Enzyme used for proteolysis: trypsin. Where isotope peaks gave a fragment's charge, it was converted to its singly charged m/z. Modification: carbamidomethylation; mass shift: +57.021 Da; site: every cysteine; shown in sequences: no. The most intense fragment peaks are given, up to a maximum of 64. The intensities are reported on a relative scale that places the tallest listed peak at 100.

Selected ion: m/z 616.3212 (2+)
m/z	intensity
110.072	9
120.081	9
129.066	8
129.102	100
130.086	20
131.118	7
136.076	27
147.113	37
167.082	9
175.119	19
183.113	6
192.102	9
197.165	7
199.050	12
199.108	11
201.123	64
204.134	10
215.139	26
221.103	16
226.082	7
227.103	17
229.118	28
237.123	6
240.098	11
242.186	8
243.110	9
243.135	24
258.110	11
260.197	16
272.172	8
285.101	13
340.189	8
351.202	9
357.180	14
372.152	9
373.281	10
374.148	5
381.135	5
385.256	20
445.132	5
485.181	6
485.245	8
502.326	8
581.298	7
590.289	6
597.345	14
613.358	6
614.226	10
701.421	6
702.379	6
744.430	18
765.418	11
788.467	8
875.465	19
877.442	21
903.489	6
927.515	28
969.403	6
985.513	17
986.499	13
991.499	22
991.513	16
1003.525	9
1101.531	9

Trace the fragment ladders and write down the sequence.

At charge 2+, a precursor m/z of 616.3212 gives a neutral mass of 1230.628 Da.

From a start of water plus a proton (19.018), the y ions read from the C-terminal end:
y1 147.113: +128.095 = K
y2 260.197: +113.084 = L/I
y3 373.281: +113.084 = L/I
y4 502.326: +129.045 = E
y6 744.430: +242.104 = a gap (could be N + Q, in either order)
y7 875.465: +131.035 = M
y8 1003.525: +128.060 = Q
From the last y ion up to MH+: 228.11 = a gap (could be D + L/I, or E + V, or M + P, in either order)

b-ion series, N-terminus onward, starting at 1.007 (a proton):
b2 229.118: +228.111 = a gap (could be D + L/I, or E + V, or M + P, in either order)
b3 357.180: +128.062 = Q

Sequence with mass gaps: [228.111]QM[242.104]ELLK. L stands for leucine or isoleucine, which have the same mass.

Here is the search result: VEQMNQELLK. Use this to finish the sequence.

228.111 Da is VE, whose residues add up to 228.111.
242.104 Da is NQ, whose residues add up to 242.102.
The whole peptide comes to 1230.628 Da, against 1230.628 measured.

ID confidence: 0.99
Fragment ions:
147.113,y1
260.197,y2
373.281,y3
502.326,y4
744.430,y6
875.465,y7
1003.525,y8
229.118,b2
357.180,b3
129.102,y1-H2O
130.086,y1-NH3
242.186,y2-H2O
613.358,y5-NH3
985.513,y8-H2O
986.499,y8-NH3
201.123,a2
372.152,internal NQE
374.148,internal QMN